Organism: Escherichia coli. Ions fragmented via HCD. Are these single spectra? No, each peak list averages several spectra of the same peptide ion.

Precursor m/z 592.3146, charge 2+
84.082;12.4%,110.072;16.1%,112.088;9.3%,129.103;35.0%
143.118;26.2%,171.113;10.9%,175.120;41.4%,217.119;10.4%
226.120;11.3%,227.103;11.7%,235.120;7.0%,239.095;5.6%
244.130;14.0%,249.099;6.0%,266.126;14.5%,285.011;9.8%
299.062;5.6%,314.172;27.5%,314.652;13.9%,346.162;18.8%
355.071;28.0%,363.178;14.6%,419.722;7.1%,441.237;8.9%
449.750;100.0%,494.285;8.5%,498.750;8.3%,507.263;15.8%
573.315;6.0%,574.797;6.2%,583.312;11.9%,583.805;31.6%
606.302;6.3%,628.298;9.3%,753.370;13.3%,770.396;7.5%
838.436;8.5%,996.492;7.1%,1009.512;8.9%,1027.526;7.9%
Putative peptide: AVDKFEYRR
Match confidence: 0.99
Protein match: RNA polymerase sigma factor RpoD (rpoD, P00579)
Protein positions: 415-423
Taxon: Escherichia coli
Peaks accounted for:
immonium K-NH3	84.08
immonium R-NH3	112.09
a2	143.12
b2	171.11
y1	175.12
internal-DK	244.13
y6-NH3²⁺	441.24
y6²⁺	449.75
y3	494.29
y7-NH3²⁺	498.75
y7²⁺	507.26
prec-H2O²⁺	583.31
prec-NH3²⁺	583.81
y4-NH3	606.30
y5-NH3	753.37
y5	770.40
y7-NH3	996.49
b8	1009.51